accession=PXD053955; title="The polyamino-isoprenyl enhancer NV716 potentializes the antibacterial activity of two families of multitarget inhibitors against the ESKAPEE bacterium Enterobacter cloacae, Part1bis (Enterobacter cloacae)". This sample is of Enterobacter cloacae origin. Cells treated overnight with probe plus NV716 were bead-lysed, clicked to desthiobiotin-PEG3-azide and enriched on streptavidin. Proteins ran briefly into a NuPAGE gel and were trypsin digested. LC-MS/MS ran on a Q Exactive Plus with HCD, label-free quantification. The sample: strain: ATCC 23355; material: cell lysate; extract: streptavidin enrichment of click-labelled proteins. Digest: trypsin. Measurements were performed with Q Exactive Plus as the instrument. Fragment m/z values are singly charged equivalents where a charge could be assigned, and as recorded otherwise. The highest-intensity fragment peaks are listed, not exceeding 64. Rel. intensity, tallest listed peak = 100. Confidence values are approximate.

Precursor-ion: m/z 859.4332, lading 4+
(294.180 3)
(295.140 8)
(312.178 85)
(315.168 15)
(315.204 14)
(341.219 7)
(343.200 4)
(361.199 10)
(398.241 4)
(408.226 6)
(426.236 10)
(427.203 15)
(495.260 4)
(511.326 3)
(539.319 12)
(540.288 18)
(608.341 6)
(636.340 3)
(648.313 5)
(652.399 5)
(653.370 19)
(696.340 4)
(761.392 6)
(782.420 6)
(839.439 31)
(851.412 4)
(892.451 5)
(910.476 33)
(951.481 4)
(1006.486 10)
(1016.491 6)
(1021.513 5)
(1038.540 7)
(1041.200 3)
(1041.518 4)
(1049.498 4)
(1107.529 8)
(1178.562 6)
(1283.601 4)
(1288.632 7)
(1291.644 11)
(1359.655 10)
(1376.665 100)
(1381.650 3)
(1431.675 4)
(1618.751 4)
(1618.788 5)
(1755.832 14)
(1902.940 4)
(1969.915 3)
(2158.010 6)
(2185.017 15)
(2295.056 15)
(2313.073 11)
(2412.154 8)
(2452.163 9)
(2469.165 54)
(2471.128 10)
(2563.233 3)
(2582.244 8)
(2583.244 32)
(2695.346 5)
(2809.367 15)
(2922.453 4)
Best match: SINPTINIIGVQSENVHGMAASYQAGEIIN[Deamidated]HR
P(correct): 0.99
Chemical formula: C147H236N44O49S
Share of listed intensity explained: 62%
Backbone bonds with an ion: 22 of 31
From protein: L-threonine dehydratase catabolic TdcB (tdcB, A0A7H8UFS6)
Protein positions: 198-229
Protein's organism: Enterobacter cloacae
Precursor neutral mass: 3433.704 Da
Fragment assignments:
(294.180 3) unknown
(295.140 8) unknown
(312.178 85) y2
(315.168 15) b3
(315.204 14) unknown
(341.219 7) int INI
(343.200 4) unknown
(361.199 10) unknown
(398.241 4) int NIIG
(408.226 6) unknown
(426.236 10) int INPT
(427.203 15) y3
(495.260 4) b5-H2O
(511.326 3) unknown
(539.319 12) int PTINI
(540.288 18) y4
(608.341 6) b6-H2O
(636.340 3) y5-NH3
(648.313 5) unknown
(652.399 5) unknown
(653.370 19) y5
(696.340 4) unknown
(761.392 6) unknown
(782.420 6) y6
(839.439 31) y7
(851.412 4) unknown
(892.451 5) y8-H2O
(910.476 33) y8
(951.481 4) unknown
(1006.486 10) unknown
(1016.491 6) unknown
(1021.513 5) y9-NH3
(1038.540 7) y9
(1041.200 3) unknown
(1041.518 4) unknown
(1049.498 4) y19^2
(1107.529 8) unknown
(1178.562 6) unknown
(1283.601 4) unknown
(1288.632 7) y11
(1291.644 11) y24^2
(1359.655 10) y12
(1376.665 100) unknown
(1381.650 3) unknown
(1431.675 4) unknown
(1618.751 4) y15
(1618.788 5) unknown
(1755.832 14) y16
(1902.940 4) unknown
(1969.915 3) unknown
(2158.010 6) unknown
(2185.017 15) y20
(2295.056 15) y21-H2O
(2313.073 11) y21
(2412.154 8) y22
(2452.163 9) y23-NH3
(2469.165 54) y23
(2471.128 10) unknown
(2563.233 3) unknown
(2582.244 8) y24
(2583.244 32) unknown
(2695.346 5) y25
(2809.367 15) y26
(2922.453 4) y27